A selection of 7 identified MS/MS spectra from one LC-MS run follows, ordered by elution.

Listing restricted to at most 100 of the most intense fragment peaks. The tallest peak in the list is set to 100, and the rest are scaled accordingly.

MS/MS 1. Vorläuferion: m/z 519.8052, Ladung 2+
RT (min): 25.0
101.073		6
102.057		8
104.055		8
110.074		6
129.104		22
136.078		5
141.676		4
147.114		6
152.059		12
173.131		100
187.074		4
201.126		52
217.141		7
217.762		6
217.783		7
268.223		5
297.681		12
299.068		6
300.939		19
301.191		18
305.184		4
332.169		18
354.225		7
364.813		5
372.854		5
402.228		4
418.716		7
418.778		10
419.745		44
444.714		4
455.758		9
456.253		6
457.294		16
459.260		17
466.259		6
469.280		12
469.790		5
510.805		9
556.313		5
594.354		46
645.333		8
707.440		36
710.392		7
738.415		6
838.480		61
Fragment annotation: 147.114 y1+, 301.191 y3+, 457.294 y4+, 594.354 y5+, 297.681 y5++, 707.440 y6+, 354.225 y6++, 838.480 y7+, 419.745 y7++, 469.280 y8++, 201.126 b2+, 332.169 b3+, 738.415 b6+, 129.104 y1-H2O+, 173.131 a2+, 510.805 precursor-H2O++, 104.055 Imm-M, 110.074 Imm-H
First choice: TVMLHRPGK
Conf.: confident

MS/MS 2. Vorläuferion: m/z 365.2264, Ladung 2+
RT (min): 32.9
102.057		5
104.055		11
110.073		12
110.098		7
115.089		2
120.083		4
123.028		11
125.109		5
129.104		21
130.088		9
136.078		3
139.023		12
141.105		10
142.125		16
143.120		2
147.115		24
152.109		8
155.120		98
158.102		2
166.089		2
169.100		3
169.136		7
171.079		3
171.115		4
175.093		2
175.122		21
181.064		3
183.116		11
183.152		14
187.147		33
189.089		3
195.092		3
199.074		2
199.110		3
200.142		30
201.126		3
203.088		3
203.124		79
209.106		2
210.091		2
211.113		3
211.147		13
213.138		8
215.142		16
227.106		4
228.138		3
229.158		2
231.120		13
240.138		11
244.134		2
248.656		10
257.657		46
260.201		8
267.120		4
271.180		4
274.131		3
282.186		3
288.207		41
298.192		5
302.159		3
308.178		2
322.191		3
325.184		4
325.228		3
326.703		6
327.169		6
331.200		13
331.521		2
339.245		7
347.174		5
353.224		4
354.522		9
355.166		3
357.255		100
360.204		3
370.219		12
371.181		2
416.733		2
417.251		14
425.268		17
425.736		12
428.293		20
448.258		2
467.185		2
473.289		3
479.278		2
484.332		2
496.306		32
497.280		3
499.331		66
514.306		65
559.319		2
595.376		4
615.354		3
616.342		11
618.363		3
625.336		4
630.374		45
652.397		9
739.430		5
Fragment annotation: 147.115 y1+, 260.201 y2+, 357.255 y3+, 428.293 y4+, 499.331 y5+, 630.374 y6+, 231.120 b2+, 302.159 b3+, 129.104 y1-H2O+, 130.088 y1-NH3+, 339.245 y3-H2O+, 203.124 a2+, 240.138 int. AAP, 282.186 int. APL, 353.224 int. AAPL, 371.181 int. MAAP, 104.055 Imm-M
First choice: VMAAPLK
Conf.: confident
Apparently also in the isolation window: NIESGVAHIR, 3+, precursor 365.87. Ions: 175.122 y1+, 228.138 b2+, 288.207 y2+, 425.268 y3+, 496.306 y4+, 595.376 y5+, 652.397 y6+, 739.430 y7+

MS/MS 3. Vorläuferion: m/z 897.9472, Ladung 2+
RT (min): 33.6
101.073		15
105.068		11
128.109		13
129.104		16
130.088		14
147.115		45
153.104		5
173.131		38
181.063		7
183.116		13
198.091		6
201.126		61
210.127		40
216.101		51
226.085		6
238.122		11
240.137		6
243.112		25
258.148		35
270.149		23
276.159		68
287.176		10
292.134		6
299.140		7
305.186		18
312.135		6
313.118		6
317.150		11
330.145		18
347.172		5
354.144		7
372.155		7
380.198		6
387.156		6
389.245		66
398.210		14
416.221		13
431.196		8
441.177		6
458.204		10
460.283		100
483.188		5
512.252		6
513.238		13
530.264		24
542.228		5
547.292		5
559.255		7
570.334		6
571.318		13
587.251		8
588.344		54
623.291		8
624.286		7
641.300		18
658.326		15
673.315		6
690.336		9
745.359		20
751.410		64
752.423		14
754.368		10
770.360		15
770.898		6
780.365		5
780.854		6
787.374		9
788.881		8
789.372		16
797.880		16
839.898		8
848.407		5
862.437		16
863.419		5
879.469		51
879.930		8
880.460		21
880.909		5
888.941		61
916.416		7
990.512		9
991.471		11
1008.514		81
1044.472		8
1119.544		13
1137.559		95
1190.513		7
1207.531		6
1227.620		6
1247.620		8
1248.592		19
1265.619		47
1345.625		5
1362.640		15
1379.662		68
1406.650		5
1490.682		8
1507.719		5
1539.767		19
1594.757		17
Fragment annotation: 147.115 y1+, 276.159 y2+, 389.245 y3+, 460.283 y4+, 588.344 y5+, 751.410 y6+, 879.469 y7+, 1008.514 y8+, 1137.559 y9+, 1265.619 y10+, 1379.662 y11+, 690.336 y11++, 1507.719 y12+, 754.368 y12++, 1594.757 y13+, 797.880 y13++, 848.407 y14++, 201.126 b2+, 416.221 b4+, 530.264 b5+, 658.326 b6+, 787.374 b7+, 916.416 b8+, 1044.472 b9+, 1207.531 b10+, 1406.650 b12+, 129.104 y1-H2O+, 130.088 y1-NH3+, 258.148 y2-H2O+, 570.334 y5-H2O+, 571.318 y5-NH3+, 862.437 y7-NH3+, 990.512 y8-H2O+, 1119.544 y9-H2O+, 1248.592 y10-NH3+, 1362.640 y11-NH3+, 745.359 y12-H2O++, 788.881 y13-H2O++, 789.372 y13-NH3++, 839.898 y14-NH3++, 183.116 b2-H2O+, 270.149 b3-H2O+, 398.210 b4-H2O+, 512.252 b5-H2O+, 513.238 b5-NH3+, 641.300 b6-NH3+, 1190.513 b10-NH3+, 173.131 a2+, 888.941 precursor-H2O++, 198.091 int. SQ-H2O, 216.101 int. SQ, 243.112 int. QN, 292.134 int. QY, 299.140 int. TSQ-H2O, 312.135 int. SQN-H2O, 317.150 int. TSQ, 330.145 int. SQN, 354.144 int. NQE-H2O, 372.155 int. NQE, 387.156 int. QEE, 431.196 int. TSQN, 458.204 int. SQNQ, 101.073 Imm-Q
First choice: VTSQNQEEQYQALEK
Conf.: fairly confident

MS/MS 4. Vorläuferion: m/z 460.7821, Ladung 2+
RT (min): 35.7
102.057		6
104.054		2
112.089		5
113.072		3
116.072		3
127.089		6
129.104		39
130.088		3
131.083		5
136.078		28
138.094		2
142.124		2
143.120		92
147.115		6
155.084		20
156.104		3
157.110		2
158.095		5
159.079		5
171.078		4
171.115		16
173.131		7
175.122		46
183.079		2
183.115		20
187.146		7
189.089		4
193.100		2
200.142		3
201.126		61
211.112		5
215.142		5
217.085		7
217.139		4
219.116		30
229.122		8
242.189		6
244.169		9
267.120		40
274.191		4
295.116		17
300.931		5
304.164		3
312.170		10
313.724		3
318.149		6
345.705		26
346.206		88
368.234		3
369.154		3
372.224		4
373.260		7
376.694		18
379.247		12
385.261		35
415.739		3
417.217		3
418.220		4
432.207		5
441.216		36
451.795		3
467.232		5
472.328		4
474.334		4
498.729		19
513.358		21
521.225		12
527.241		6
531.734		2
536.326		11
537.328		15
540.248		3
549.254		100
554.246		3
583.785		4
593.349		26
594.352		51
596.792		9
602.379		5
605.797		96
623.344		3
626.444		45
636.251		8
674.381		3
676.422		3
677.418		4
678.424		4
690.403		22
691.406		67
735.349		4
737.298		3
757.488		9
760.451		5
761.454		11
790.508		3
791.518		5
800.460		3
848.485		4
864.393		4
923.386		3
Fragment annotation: 175.122 y1+, 385.261 y3+, 513.358 y4+, 626.444 y5+, 313.724 y5++, 757.488 y6+, 379.247 y6++, 295.116 b2+, 157.110 y1-H2O+, 158.095 y1-NH3+, 368.234 y3-NH3+, 267.120 a2+, 104.054 Imm-M, 112.089 Imm-R-NH3, 136.078 Imm-Y
First choice: YMLKPLR
Conf.: fairly confident
Apparently also in the isolation window: EVPGYVVR, 2+, precursor 459.76. Ions: 229.122 b2+, 274.191 y2+, 373.260 y3+, 536.326 y4+, 593.349 y5+, 690.403 y6+

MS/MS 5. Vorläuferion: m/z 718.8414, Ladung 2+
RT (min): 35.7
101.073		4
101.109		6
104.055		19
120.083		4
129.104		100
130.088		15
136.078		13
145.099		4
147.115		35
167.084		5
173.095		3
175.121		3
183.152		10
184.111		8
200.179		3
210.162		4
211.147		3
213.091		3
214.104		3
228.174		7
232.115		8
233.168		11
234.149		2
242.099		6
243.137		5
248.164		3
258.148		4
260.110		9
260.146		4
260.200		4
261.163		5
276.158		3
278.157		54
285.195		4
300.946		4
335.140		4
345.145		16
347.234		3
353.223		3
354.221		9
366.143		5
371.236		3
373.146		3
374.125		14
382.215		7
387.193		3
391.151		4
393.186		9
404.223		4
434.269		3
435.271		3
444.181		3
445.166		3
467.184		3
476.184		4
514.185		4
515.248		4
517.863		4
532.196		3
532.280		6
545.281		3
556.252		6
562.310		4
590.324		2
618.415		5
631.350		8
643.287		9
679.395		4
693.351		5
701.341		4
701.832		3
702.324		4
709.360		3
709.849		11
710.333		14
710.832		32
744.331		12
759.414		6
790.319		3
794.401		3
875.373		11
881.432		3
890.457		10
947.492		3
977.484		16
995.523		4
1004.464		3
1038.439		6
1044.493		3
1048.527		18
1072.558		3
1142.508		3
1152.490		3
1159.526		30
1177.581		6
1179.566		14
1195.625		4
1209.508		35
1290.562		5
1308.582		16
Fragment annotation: 147.115 y1+, 278.157 y2+, 393.186 y3+, 556.252 y4+, 643.287 y5+, 744.331 y6+, 875.373 y7+, 1038.439 y8+, 1152.490 y9+, 1209.508 y10+, 1308.582 y11+, 228.174 b2+, 285.195 b3+, 562.310 b5+, 693.351 b6+, 794.401 b7+, 881.432 b8+, 1044.493 b9+, 1159.526 b10+, 1290.562 b11+, 129.104 y1-H2O+, 130.088 y1-NH3+, 260.146 y2-H2O+, 210.162 b2-H2O+, 211.147 b2-NH3+, 382.215 b4-NH3+, 545.281 b5-NH3+, 1142.508 b10-NH3+, 101.109 a1+, 200.179 a2+, 709.849 precursor-H2O++, 710.333 precursor-NH3++, 335.140 int. GNY, 467.184 int. TSYD, 104.055 Imm-M, 136.078 Imm-Y
First choice: KVGNYMTSYDMK
Conf.: confident
Apparently also in the isolation window: QMMASMQVQQEK, 2+, precursor 719.84. Ions: 260.110 b2+, 276.158 y2+, 391.151 b3+, 404.223 y3+, 532.280 y4+, 631.350 y5+, 759.414 y6+, 890.457 y7+, 977.484 y8+, 1048.527 y9+, 1179.566 y10+

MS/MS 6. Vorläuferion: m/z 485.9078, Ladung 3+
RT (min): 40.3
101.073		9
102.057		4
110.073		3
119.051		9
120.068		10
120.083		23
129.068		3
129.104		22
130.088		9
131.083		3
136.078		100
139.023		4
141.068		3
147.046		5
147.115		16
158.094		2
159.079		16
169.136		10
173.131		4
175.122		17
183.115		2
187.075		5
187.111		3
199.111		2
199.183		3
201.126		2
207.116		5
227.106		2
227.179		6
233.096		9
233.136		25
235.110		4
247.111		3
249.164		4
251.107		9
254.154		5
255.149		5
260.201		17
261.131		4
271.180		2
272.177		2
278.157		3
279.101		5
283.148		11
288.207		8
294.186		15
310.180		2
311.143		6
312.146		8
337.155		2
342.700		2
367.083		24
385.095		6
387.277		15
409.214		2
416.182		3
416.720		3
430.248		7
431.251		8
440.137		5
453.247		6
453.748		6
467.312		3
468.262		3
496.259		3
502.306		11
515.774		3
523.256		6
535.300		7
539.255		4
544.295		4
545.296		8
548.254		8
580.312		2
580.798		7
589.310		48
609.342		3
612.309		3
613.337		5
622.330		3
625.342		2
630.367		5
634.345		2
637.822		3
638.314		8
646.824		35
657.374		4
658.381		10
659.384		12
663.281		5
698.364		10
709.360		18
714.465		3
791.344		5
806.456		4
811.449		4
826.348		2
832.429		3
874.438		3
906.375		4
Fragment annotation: 175.122 y1+, 288.207 y2+, 387.277 y3+, 502.306 y4+, 630.367 y5+, 874.438 y7+, 515.774 y8++, 589.310 y9++, 646.824 y10++, 279.101 b2+, 826.348 b6+, 158.094 y1-NH3+, 271.180 y2-NH3+, 613.337 y5-NH3+, 580.798 y9-NH3++, 637.822 y10-H2O++, 638.314 y10-NH3++, 251.107 a2+, 548.254 int. DFRE, 101.073 Imm-Q, 102.057 Imm-E, 120.083 Imm-F, 136.078 Imm-Y
First choice: YDFREDQDVIR
Conf.: confident
Apparently also in the isolation window: M(ox)ISVNDFK, 2+, precursor 485.24. Ions: 147.115 y1+, 261.131 b2+, 294.186 y2+, 409.214 y3+, 523.256 y4+, 622.330 y5+, 709.360 y6+

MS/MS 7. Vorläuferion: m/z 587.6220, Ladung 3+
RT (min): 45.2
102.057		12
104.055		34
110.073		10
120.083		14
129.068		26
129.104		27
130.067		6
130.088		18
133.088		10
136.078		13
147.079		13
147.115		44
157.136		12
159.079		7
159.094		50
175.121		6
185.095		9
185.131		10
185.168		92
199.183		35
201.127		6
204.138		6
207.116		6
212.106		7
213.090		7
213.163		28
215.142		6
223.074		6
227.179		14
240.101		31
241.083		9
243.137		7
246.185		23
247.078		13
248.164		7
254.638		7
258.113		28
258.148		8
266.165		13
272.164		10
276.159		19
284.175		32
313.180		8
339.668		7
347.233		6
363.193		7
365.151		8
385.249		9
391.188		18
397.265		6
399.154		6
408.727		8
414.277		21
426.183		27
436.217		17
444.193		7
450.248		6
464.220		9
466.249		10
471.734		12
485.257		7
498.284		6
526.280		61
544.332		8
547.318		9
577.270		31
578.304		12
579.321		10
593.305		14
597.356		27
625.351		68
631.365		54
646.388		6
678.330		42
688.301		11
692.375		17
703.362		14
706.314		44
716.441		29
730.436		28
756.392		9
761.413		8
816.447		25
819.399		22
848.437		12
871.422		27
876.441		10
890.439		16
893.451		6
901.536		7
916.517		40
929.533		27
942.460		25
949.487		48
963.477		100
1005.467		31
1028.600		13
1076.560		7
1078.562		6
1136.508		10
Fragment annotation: 147.115 y1+, 276.159 y2+, 391.188 y3+, 577.270 y4+, 706.314 y5+, 819.399 y6+, 890.439 y7+, 1005.467 y8+, 1136.508 y9+, 526.280 b5+, 625.351 b6+, 313.180 b6++, 756.392 b7+, 871.422 b8+, 436.217 b8++, 942.460 b9+, 471.734 b9++, 129.104 y1-H2O+, 130.088 y1-NH3+, 258.148 y2-H2O+, 688.301 y5-H2O+, 254.638 b5-H2O++, 498.284 a5+, 597.356 a6+, 102.057 Imm-E, 104.055 Imm-M, 159.094 Imm-W
First choice: RPGSQVMDAIEWDEK
Conf.: confident
Apparently also in the isolation window: EQWVSFIHK, 2+, precursor 587.32. Ions: 258.113 b2+, 284.175 y2+, 397.265 y3+, 444.193 b3+, 544.332 y4+, 631.365 y5+, 730.436 y6+, 916.517 y7+

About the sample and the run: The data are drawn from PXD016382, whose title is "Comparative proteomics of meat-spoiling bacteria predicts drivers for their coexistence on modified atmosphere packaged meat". Sample conditions: material: bacterial cells; medium: meat simulation medium; time: exponential growth phase. The proteins underwent trypsin digestion. MS/MS on Q Exactive HF-X, fragmentation by HCD.